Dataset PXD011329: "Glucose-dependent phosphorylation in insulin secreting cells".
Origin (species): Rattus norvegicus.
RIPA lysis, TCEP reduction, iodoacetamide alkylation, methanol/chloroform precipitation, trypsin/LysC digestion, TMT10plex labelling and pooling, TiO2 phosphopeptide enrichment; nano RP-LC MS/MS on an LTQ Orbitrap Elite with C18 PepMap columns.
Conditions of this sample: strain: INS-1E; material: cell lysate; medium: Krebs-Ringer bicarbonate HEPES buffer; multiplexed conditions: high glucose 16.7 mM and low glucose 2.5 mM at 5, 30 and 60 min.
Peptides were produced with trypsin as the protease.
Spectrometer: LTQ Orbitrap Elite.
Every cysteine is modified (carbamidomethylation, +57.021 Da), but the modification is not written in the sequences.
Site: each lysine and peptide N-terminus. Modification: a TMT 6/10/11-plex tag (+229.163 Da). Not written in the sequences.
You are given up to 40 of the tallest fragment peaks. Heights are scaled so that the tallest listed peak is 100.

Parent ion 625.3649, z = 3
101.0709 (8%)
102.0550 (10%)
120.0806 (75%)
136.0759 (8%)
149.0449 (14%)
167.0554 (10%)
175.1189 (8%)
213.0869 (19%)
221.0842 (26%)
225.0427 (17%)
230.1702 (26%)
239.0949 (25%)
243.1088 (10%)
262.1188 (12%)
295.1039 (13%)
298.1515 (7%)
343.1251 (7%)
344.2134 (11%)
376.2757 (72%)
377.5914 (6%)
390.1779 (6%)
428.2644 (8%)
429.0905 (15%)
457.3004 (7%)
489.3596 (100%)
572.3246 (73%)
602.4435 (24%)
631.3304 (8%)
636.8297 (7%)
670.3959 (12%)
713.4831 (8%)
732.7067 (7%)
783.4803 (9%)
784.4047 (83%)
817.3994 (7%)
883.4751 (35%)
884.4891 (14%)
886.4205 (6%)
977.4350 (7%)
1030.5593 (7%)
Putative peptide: NLDPDVFNQIIK, confident
Modifications: only the fixed ones
Elemental formula: C80[13C]8H142N18[15N]2O24
Theoretical neutral mass: 1873.0715 Da
Explained intensity: 69%
Bond coverage: 8 of 11
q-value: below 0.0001
Order not shown by the fragments: P4-D5, F7-Q9
Annotated peaks: [(101.0709, "immonium Q"), (120.0806, "immonium F"), (213.0869, "int. DP"), (230.1702, "whole tag"), (243.1088, "int. NQ"), (262.1188, "int. FN"), (344.2134, "b1"), (376.2757, "y1"), (390.1779, "int. FNQ"), (457.3004, "b2"), (489.3596, "y2"), (572.3246, "b3"), (602.4435, "y3"), (713.4831, "y4-NH3"), (784.4047, "b5"), (883.4751, "b6")]